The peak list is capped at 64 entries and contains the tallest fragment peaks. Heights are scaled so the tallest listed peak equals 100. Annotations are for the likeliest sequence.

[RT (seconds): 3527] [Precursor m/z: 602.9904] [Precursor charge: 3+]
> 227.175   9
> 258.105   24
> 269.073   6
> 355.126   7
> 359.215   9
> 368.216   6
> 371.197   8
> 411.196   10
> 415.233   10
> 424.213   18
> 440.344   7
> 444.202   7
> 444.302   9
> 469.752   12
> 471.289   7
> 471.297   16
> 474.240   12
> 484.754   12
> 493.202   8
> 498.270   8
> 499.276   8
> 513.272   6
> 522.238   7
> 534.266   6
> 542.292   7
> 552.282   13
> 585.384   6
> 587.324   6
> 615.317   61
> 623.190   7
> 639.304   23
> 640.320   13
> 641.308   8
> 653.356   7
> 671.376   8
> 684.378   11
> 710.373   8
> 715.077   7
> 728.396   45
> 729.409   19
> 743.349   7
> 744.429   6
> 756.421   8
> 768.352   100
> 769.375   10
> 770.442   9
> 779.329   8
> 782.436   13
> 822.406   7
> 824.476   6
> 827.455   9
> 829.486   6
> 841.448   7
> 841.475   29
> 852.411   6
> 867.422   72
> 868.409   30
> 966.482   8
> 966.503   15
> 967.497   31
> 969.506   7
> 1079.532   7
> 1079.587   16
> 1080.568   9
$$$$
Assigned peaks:
- 227.175: int IL
- 371.197: b4
- 424.213: y3
- 471.297: int PFIL
- 493.202: int SQNY
- 534.266: y4-H2O
- 552.282: y4
- 615.317: b6
- 639.304: y5
- 710.373: y12-NH3^2+
- 728.396: b7
- 768.352: y6
- 841.475: b8
- 867.422: y7
- 966.482: y8
- 1079.587: y9
Likeliest peptide: IGEAPFILVVESQNYK (0.99)
PTMs: none
Molecular formula: C84H131N19O25
Calculated mass: 1805.9564 Da
Protein match: 1-deoxy-D-xylulose-5-phosphate synthase (NEF87_004248, A0ABY6HWR4)
Neutral mass: 1805.949 Da
Order not fixed by the main ion series: I1-A4, P5-F6, N14-K16

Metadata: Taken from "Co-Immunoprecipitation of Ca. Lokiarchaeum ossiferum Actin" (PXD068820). The sample was obtained from Candidatus Lokiarchaeum ossiferum. Sample details: material: formaldehyde-crosslinked cell lysate; treatment: IgG beads (control); extract: immunoprecipitation, on-bead digest. Cleaved with trypsin. The instrument in this experiment was timsTOF HT.